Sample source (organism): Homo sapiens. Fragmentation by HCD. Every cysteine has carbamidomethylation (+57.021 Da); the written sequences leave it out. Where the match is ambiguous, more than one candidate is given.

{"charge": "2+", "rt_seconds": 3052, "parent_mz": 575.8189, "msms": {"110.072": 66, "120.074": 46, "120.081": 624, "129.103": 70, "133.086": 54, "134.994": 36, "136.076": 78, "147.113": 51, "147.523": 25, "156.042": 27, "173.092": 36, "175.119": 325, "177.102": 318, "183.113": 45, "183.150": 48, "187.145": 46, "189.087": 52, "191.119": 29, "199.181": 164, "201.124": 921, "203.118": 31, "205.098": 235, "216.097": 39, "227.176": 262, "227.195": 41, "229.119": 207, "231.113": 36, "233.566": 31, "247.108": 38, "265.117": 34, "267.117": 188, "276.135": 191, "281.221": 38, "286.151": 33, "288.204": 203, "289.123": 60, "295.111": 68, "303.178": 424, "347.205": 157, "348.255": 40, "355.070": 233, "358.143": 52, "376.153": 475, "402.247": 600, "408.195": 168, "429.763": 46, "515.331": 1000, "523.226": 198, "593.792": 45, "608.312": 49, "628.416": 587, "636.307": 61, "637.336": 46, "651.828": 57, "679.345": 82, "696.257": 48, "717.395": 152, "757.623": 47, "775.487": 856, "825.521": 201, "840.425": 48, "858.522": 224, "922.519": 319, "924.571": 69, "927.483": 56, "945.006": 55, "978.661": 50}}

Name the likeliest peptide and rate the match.
DIM(+15.99)FLLVQR 99%

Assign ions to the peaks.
[(120.081, "imm(F)"), (175.119, "y1"), (199.181, "internal LL-CO"), (201.124, "a2"), (227.176, "internal LL"), (229.119, "b2"), (267.117, "internal M(+15.99)F-CO"), (286.151, "y2-NH3"), (295.111, "internal M(+15.99)F"), (303.178, "y2"), (358.143, "b3-H2O"), (376.153, "b3"), (402.247, "y3"), (408.195, "internal IM(+15.99)F"), (515.331, "y4"), (523.226, "b4"), (608.312, "a5"), (628.416, "y5"), (636.307, "b5"), (775.487, "y6"), (858.522, "y7-CH4SO"), (922.519, "y7")]